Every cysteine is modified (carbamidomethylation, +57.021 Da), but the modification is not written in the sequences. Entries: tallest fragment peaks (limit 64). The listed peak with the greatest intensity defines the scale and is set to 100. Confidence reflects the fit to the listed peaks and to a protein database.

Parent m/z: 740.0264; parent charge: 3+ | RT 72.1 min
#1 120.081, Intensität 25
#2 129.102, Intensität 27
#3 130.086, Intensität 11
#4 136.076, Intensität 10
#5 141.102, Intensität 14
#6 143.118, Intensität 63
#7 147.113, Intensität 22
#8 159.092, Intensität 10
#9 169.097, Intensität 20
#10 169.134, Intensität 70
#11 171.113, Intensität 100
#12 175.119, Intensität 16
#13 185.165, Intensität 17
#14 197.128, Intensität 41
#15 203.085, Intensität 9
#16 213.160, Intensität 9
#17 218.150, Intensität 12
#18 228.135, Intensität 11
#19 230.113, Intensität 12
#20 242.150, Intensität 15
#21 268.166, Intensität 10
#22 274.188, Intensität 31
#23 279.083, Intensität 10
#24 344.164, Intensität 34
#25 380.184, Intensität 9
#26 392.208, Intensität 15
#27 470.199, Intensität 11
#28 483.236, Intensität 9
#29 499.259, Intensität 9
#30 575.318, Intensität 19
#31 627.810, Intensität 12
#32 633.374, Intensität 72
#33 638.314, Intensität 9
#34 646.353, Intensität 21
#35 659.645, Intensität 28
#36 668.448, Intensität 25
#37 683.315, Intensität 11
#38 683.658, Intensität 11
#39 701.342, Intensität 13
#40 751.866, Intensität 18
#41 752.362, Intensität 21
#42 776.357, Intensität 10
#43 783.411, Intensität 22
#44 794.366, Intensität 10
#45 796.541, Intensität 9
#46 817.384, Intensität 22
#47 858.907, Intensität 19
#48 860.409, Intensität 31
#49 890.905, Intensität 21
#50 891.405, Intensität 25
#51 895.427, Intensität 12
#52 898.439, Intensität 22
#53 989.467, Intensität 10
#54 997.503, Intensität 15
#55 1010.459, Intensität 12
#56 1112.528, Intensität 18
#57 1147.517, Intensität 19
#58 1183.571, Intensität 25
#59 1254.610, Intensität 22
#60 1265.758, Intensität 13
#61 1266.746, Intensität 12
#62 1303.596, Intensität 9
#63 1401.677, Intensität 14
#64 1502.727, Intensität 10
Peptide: VAAPVM[Oxidation]MTFAADVDHATQQAK
Probability: 0.55
Competing matches: VAAPVMM[Oxidation]TFAADVDHATQQAK 0.45
The site of the modification is ambiguous.
Protein match: Translocase of outer mitochondrial membrane (TOM40, A0ABP0DX82) | Location: 309-329 | Neutral mass: 2217.057 Da
Peak assignments, assuming the first: 120.081 [F immonium]; 129.102 [y1-H2O+]; 130.086 [y1-NH3+]; 141.102 [internal AP-CO]; 143.118 [a2+]; 147.113 [y1+]; 169.097 [internal AP]; 169.134 [internal PV-CO]; 171.113 [b2+]; 197.128 [internal PV]; 218.150 [y2+]; 230.113 [internal TQ]; 242.150 [b3+]; 268.166 [internal APV]; 279.083 [internal M[Oxidation]M]; 344.164 [internal PVM[Oxidation]]; 392.208 [y7++]; 499.259 [y9++]; 575.318 [y5+]; 627.810 [y12++]; 646.353 [y6+]; 659.645 [y18+++]; 701.342 [y13++]; 751.866 [y14++]; 752.362 [y14++ isotope]; 783.411 [y7+]; 858.907 [y16-CH4SO++]; 890.905 [y16++]; 891.405 [y16++ isotope]; 898.439 [y8+]; 997.503 [y9+]; 1112.528 [y10+]; 1183.571 [y11+]; 1254.610 [y12+]; 1401.677 [y13+]; 1502.727 [y14+]

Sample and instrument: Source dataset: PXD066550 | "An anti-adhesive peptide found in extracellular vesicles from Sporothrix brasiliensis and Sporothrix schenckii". The analysed material came from Sporothrix sp. Proteins were subjected to digestion with trypsin. Mass spectrometer: Orbitrap Exploris 480. Fragmentation method: HCD.